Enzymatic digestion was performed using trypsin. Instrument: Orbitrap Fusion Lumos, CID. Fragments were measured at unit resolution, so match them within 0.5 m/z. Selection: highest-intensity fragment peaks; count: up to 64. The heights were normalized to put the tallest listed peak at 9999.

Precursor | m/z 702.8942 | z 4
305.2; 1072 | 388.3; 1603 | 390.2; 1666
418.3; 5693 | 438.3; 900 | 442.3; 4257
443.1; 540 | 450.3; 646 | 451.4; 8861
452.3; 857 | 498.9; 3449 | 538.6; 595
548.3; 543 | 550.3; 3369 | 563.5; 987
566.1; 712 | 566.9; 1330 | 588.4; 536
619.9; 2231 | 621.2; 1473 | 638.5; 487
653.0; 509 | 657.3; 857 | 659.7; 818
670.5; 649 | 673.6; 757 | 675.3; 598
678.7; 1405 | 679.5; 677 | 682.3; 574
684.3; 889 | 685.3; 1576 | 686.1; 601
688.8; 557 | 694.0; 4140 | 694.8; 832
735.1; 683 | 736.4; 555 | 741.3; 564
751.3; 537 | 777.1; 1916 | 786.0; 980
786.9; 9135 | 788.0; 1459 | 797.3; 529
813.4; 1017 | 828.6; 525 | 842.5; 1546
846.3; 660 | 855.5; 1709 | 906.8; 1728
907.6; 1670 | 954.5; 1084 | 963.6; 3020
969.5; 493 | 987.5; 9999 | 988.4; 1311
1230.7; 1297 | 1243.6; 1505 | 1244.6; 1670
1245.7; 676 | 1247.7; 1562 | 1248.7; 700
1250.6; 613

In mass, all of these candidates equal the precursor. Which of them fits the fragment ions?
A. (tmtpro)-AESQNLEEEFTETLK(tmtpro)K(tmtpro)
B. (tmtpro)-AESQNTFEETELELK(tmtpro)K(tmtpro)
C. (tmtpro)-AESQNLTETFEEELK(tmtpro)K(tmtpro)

Candidate B, (tmtpro)-AESQNTFEETELELK(tmtpro)K(tmtpro). Series b and y, matched ions: 6 for A, 8 for B and 6 for C.

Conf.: 99%
Peak labels:
  442.3 y2++
  451.4 y1
  452.3 y1 iso1
  498.9 y3++
  563.5 y4++
  735.1 y7++
  777.1 b11-H2O++
  786.0 b11++
  842.5 b12++
  906.8 b13++
  954.5 b14-H2O++
  963.6 b14++